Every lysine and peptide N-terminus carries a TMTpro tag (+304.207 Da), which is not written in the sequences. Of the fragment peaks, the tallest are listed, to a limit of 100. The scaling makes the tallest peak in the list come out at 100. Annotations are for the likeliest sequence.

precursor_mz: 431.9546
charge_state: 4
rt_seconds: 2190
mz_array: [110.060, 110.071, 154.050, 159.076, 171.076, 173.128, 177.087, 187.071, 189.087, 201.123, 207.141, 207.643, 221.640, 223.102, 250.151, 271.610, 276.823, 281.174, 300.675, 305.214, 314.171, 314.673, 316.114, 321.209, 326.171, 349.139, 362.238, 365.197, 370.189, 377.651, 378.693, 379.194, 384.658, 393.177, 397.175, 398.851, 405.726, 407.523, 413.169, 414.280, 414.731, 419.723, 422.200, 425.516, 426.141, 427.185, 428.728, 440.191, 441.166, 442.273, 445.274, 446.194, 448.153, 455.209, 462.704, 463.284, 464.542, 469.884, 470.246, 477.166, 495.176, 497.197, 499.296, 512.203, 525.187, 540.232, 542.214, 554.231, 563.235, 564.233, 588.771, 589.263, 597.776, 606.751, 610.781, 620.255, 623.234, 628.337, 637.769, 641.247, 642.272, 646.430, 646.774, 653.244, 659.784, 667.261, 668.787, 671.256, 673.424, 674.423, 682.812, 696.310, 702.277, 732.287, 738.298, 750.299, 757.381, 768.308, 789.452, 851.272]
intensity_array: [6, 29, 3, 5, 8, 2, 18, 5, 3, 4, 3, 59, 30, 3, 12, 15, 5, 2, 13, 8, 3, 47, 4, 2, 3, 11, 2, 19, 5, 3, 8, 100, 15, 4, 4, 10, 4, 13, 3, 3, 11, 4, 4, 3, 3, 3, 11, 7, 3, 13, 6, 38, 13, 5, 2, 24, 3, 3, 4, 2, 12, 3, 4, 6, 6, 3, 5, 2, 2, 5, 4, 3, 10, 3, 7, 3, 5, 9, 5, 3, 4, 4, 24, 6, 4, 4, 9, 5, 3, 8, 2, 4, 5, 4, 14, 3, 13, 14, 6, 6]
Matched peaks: no assignments
Best match: unassigned
Precursor neutral mass: 1723.789 Da

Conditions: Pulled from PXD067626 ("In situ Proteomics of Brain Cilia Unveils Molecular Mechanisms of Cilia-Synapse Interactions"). The material is from Mus musculus. Experimental condition: extract: streptavidin-enriched biotinylated proteins; fraction: fraction 2. Cleaved with trypsin. Fragmented using HCD.